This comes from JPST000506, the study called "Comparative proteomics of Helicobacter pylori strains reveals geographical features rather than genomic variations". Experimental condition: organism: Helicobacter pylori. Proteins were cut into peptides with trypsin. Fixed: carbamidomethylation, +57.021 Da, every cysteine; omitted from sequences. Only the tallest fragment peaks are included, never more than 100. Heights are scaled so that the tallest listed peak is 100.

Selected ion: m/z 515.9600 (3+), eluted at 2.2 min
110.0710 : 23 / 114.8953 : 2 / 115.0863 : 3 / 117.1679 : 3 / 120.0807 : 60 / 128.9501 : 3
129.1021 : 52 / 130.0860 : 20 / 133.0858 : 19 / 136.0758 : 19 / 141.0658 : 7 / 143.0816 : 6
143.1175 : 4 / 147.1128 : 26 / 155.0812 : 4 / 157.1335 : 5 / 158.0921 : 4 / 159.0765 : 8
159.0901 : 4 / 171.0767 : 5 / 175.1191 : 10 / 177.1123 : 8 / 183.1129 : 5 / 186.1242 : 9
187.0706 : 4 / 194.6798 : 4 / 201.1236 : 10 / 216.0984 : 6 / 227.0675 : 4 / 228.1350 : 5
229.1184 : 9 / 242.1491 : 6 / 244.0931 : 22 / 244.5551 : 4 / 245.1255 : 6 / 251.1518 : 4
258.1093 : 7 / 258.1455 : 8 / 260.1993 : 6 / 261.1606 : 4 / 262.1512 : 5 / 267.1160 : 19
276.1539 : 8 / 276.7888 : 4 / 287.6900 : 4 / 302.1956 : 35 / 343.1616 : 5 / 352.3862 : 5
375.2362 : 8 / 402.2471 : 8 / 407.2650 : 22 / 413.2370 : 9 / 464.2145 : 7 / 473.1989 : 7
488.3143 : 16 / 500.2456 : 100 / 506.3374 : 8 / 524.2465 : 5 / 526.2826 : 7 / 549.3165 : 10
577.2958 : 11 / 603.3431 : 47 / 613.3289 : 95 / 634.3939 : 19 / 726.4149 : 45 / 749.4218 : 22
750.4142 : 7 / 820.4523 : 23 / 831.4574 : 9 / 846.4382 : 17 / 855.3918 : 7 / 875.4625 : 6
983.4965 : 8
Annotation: 120.0807 [F immonium]; 129.1021 [y1-18]; 130.0860 [y1-17]; 147.1128 [y1]; 159.0765 [internal AD-28]; 187.0706 [internal AD]; 201.1236 [internal DI-28]; 228.1350 [internal GAV]; 229.1184 [internal DI]; 244.0931 [internal ADG]; 260.1993 [y2]; 261.1606 [internal FI]; 343.1616 [internal DGAV]; 407.2650 [y3]; 413.2370 [internal DILA]; 500.2456 [b4]; 506.3374 [y4]; 613.3289 [b5]; 634.3939 [y6]; 726.4149 [b6]; 749.4218 [y7]; 820.4523 [y8]
Proposed sequence: ERVDILADGAVFIK [99%]
Precursor error: +1.2 ppm; Backbone bonds with an ion: 9 of 13; From protein: ATP synthase epsilon chain (atpC, P56084); Protein's organism: Helicobacter pylori; Residues the ladder does not order: E1-D4, G9-A10